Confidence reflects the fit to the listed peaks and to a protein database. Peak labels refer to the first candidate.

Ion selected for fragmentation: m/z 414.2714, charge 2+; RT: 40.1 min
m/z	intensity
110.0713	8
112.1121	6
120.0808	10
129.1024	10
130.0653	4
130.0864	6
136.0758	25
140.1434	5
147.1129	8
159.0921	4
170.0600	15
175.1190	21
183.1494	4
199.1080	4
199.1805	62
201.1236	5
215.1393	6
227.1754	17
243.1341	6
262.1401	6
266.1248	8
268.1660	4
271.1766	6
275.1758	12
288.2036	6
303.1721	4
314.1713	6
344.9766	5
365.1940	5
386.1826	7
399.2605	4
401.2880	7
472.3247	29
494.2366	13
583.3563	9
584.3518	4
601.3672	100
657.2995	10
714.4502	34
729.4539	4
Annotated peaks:
y1 +R 175.12
y2 +I 288.20
y3 +I 401.29
y4 +A 472.32
y5 +E 601.37
y6 +L 714.45
b2 +LL 227.18
y2-NH3 271.18
y5-H2O 583.36
a2 199.18
internal LE-CO 215.14
internal LE 243.13
internal LEA 314.17
Call: LLEAIIR
Reliability: uncertain
Other possibilities: LLAEILR (outside chance)
Observed mass: 826.528 Da

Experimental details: Species: Homo sapiens. Conditions of this sample: strain: HEK-293T; material: cells; genotype: Flag empty vector; treatment: anti-Flag immunoprecipitation; time: 48 h after transfection; extract: Flag M2-agarose pull-down, SDS-PAGE. Digest: trypsin. Instrument: Orbitrap Fusion Lumos, HCD.